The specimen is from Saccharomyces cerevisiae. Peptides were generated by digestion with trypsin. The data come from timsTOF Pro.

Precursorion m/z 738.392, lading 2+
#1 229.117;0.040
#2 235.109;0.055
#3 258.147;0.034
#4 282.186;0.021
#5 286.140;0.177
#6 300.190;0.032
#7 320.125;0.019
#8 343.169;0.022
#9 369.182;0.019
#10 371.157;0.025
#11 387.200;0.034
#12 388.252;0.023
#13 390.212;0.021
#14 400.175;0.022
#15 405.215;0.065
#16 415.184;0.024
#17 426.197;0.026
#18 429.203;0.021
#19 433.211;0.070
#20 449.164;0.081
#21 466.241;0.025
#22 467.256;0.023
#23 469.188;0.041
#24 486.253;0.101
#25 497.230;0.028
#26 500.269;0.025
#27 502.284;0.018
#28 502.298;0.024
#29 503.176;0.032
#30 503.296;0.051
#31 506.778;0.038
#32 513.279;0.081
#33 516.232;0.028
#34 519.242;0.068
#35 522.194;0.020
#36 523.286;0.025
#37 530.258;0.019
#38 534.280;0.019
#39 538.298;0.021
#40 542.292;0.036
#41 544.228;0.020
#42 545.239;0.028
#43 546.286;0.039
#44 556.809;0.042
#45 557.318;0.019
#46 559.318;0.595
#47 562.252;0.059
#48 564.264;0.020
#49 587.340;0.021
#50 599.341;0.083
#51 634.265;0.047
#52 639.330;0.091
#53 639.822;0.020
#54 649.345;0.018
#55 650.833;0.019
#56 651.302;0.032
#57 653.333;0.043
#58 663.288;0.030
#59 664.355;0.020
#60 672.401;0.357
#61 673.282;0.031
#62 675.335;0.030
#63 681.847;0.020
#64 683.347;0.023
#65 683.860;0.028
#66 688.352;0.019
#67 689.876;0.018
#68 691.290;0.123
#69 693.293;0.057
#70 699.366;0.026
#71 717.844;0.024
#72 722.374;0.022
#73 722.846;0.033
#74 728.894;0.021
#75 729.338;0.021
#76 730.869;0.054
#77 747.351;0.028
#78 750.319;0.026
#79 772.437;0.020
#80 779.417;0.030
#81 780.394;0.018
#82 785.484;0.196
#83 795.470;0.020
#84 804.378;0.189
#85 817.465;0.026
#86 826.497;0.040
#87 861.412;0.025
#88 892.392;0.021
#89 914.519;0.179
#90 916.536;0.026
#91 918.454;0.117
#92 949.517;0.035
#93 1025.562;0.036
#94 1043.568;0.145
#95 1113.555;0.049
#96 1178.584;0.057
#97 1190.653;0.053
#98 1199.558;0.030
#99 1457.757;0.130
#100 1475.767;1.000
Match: LGDFEELIGNQLK [secure, 99%]
Elemental formula: C66H106N16O22
Matched intensity: 60%
Bond coverage: 10 of 12
From protein: Protein GIS4 (GIS4, Q04233)
Protein positions: 28-40
Organism: Saccharomyces cerevisiae
Residues whose order the peaks leave open: Q11-K13
Interpreted peaks: 258.147: a3, 286.140: b3, 320.125: GDF internal, 388.252: y3, 405.215: a4, 433.211: b4, 449.164: GDFE internal, 502.298: y4, 513.279: y9-H2O²⁺, 519.242: FEEL internal, 542.292: y5-NH3, 559.318: y5, 562.252: b5, 653.333: y11²⁺, 672.401: y6, 673.282: b6-H2O, 681.847: y12²⁺, 691.290: b6, 785.484: y7, 804.378: b7, 914.519: y8, 1025.562: y9-H2O, 1043.568: y9, 1190.653: y10, 1199.558: b11-NH3, 1475.767: parent
Likely co-fragmented peptide: ISVDNGLTWTMLK (2+, m/z 739.39): 300.190: b3, 699.366: b7, 949.517: y8, 1178.584: y10